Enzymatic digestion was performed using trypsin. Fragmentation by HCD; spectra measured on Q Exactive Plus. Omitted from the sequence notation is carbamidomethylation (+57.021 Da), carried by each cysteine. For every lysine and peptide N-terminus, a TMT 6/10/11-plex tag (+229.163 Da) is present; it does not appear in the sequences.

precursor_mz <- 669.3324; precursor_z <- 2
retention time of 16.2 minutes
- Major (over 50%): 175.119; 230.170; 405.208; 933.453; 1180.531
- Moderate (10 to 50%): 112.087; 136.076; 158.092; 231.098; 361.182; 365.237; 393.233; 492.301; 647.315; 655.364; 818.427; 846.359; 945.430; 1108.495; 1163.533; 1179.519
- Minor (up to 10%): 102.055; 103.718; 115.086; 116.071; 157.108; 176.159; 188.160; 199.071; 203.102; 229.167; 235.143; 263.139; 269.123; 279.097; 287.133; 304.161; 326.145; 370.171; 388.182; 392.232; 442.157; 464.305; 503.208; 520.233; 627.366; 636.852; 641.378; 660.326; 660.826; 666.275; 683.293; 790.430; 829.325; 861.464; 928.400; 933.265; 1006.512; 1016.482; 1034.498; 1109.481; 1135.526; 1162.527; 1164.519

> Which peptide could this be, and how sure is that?
YVYYDTER
Confidence: 99%

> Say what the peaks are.
405.208 y3; 175.119 y1; 933.453 b5; 230.170 tag ion; 393.233 b1; 492.301 b2; 655.364 b3; 136.076 imm(Y); 365.237 a1; 945.430 y7; 846.359 y6; 818.427 b4; 158.092 y1-NH3; 1163.533 b7; 112.087 imm(R-NH3); 231.098 int TE; 464.305 a2; 1034.498 b6; 627.366 a3; 388.182 y3-NH3; 683.293 y5; 520.233 y4; 235.143 int VY-CO; 203.102 int TE-CO; 287.133 y2-NH3; 304.161 y2; 263.139 int VY; 790.430 a4; 1016.482 b6-H2O; 503.208 y4-NH3; 279.097 int YD; 442.157 int YYD; 102.055 imm(E); 660.826 precursor-H2O 2+ isotope; 660.326 precursor-H2O 2+; 666.275 y5-NH3; 1006.512 a6; 157.108 y1-H2O; 928.400 y7-NH3

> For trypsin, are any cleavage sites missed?
The peptide contains none.

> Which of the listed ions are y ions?
y1, y2, y3, y4, y5, y6 and y7.

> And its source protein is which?
Eukaryotic translation initiation factor 3 subunit F (EIF3F, A0A8V0ZBR5), residues 214 to 221.